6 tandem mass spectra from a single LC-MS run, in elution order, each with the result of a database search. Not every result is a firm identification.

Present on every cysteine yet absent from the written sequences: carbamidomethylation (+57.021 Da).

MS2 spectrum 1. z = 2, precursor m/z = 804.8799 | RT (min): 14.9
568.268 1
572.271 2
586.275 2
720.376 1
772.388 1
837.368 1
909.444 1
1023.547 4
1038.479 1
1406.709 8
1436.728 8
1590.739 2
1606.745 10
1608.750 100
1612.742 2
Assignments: 572.271 y5, 772.388 y7 +SI, 909.444 y8 +H, 1038.479 y9 +E, 1406.709 y13, 837.368 b8, 1608.750 parent
Matches:
  SDPISAEHSIPQGDR (90%)
Precursor mass error: -5.4 ppm; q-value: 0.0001; Source protein: Ammonium transporter (PDIGIT_LOCUS8300, A0A9W4UFG2); Residues: 460-474; Measured neutral mass: 1607.745 Da

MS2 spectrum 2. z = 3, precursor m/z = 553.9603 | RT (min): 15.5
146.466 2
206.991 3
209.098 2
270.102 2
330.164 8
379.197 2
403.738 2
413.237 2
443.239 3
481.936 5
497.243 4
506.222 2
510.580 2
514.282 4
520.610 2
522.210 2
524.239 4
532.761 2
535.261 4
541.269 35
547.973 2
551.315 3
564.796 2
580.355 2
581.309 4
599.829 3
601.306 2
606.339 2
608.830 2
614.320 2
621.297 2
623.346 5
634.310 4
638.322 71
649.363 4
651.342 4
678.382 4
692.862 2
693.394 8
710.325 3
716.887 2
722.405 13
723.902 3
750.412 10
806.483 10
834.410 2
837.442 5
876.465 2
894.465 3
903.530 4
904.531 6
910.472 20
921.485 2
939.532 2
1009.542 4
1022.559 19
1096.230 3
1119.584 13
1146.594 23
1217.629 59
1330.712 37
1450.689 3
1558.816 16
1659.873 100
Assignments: 541.269 y5, 638.322 y6 +P, 910.472 y9 +SGK, 1009.542 y10 +V, 1146.594 y11 +H, 1217.629 y12 +A, 1330.712 y13 +I, 722.405 y14(2+) +L, 481.936 y14(3+), 1558.816 y15 +D, 330.164 b3 +TDL, 514.282 b5 +IA, 651.342 b6 +H, 750.412 b7 +V, 837.442 b8 +S, 894.465 b9 +G, 1022.559 b10 +K, 608.830 b12(2+) +PP, 524.239 y5-NH3, 621.297 y6-NH3, 564.796 y11-H2O(2+), 599.829 b12-H2O(2+), 623.346 a6, 1659.873 parent, 413.237 int. DLIA
Matches:
  TDLIAHVSGKPPGPDR (99%)
Precursor mass error: -9.0 ppm; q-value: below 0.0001; Source protein: FAD/NAD(P)-binding domain-containing protein (PDIGIT_LOCUS12401, A0A9W4UP32); Residues: 331-346; Measured neutral mass: 1658.859 Da

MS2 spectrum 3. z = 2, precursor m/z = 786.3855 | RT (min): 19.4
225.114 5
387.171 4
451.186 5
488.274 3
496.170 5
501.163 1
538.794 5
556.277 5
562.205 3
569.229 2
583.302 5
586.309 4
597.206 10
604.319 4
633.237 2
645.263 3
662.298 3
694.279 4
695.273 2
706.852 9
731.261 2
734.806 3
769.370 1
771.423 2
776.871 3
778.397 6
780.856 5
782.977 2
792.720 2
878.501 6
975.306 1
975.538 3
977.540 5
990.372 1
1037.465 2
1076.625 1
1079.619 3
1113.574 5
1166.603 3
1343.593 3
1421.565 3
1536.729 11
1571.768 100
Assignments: 488.274 y4, 878.501 y8, 975.538 y9 +P, 1076.625 y10 +T, 538.794 y10(2+), 496.170 b4, 694.279 b6 +TP, 387.171 b7-H2O(2+), 1571.768 parent
Matches:
  ENHDTPPPVPALER (60%)
  something else (40%)
Measured neutral mass: 1570.756 Da

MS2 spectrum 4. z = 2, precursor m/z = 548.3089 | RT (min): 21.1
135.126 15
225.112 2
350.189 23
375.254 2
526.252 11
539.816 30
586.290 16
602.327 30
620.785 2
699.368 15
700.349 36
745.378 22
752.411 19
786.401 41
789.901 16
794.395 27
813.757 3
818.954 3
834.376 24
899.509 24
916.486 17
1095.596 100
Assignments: 602.327 y5, 699.368 y6 +P, 350.189 y6(2+), 786.401 y7 +S
Matches:
  VPLSPQLDAR (75%)
  something else (25%)
Measured neutral mass: 1094.603 Da

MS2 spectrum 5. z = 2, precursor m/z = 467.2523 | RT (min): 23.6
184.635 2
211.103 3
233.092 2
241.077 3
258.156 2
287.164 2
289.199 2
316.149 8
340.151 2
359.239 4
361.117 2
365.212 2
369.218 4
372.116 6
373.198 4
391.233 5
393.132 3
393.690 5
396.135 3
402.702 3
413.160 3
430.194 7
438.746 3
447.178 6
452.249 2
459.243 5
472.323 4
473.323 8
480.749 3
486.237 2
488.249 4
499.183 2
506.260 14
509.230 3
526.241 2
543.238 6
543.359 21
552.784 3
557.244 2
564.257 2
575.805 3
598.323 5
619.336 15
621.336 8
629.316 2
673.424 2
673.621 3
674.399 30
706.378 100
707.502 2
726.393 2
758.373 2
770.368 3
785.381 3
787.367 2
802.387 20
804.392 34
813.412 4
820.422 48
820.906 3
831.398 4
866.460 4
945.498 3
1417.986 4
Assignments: 391.233 y3 +MIK, 506.260 y4 +D, 619.336 y5 +L, 706.378 y6 +S, 820.422 y7 +N, 488.249 y4-H2O, 211.103 b2-NH3, 526.241 b5-NH3, 770.368 b7-NH3, 287.164 a3, 316.149 int. SLD
Matches:
  LNSLDMIK (95%)
Precursor mass error: -10.8 ppm; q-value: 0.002; Source protein: Ubiquitin interaction motif protein (PDIGIT_LOCUS6448, A0A9W4XLZ1); Residues: 456-463; Measured neutral mass: 932.490 Da

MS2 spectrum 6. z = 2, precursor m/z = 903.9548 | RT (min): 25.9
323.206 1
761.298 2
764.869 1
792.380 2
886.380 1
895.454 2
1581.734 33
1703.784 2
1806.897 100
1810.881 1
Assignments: no ion series assigned
Matches: none found
Measured neutral mass: 1805.895 Da

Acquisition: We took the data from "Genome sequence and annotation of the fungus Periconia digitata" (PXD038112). The sample was prepared from Periconia digitata. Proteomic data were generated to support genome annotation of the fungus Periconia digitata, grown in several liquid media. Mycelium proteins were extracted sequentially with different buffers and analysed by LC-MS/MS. The sample: strain: Y3 (CNCM I-4278); material: mycelium. The enzyme used for digestion was trypsin. Instrument used: timsTOF Pro.